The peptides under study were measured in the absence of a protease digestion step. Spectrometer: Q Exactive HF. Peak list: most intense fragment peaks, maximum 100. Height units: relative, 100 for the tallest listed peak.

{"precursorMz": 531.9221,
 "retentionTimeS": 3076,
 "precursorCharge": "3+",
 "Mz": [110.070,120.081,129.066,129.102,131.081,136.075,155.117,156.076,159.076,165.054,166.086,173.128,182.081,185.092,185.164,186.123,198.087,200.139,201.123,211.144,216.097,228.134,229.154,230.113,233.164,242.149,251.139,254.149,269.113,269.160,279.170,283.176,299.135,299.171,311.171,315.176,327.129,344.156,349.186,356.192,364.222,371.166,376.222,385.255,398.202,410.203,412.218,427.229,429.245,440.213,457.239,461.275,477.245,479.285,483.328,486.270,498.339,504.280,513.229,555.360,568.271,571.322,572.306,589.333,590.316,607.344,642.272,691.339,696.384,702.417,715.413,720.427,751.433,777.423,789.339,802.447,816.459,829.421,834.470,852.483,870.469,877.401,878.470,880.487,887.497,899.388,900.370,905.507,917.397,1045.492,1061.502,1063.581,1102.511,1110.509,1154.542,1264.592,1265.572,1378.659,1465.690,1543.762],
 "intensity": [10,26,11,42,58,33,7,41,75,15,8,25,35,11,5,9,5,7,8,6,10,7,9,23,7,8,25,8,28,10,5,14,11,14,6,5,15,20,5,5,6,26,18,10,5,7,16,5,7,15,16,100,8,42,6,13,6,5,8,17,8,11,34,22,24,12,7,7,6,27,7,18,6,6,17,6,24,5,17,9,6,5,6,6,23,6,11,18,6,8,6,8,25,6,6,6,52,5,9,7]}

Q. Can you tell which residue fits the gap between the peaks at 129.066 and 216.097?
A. A gap of 87.031 fits serine (S), residue mass 87.032.

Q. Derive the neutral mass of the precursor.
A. By the relation M = (m/z − 1.00728) × 3, M is 1592.744 Da.

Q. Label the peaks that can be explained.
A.
- 156.076: y1 +H
- 269.160: y2 +L
- 398.202: y3 +E
- 513.229: y4 +D
- 642.272: y5 +E
- 789.339: y6 +F
- 917.397: y7 +Q
- 1045.492: y8 +K
- 1102.511: y9 +G
- 1265.572: y10 +Y
- 1378.659: y11 +I
- 1465.690: y12 +S
- 129.066: b2 +GA
- 216.097: b3 +S
- 899.388: y7-H2O
- 900.370: y7-NH3
- 198.087: b3-H2O
- 311.171: b4-H2O
- 349.186: int. YGK
- 477.245: int. YGKQ
- 110.070: immonium H
- 120.081: immonium F
- 136.075: immonium Y

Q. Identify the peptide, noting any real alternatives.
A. GASIYGKQFEDELH
Match probability: 99%

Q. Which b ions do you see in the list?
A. b2 and b3.

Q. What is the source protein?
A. Peptidyl-prolyl cis-trans isomerase-like 1 (PPIL1, Q9Y3C6, Homo sapiens), residues 74 to 87.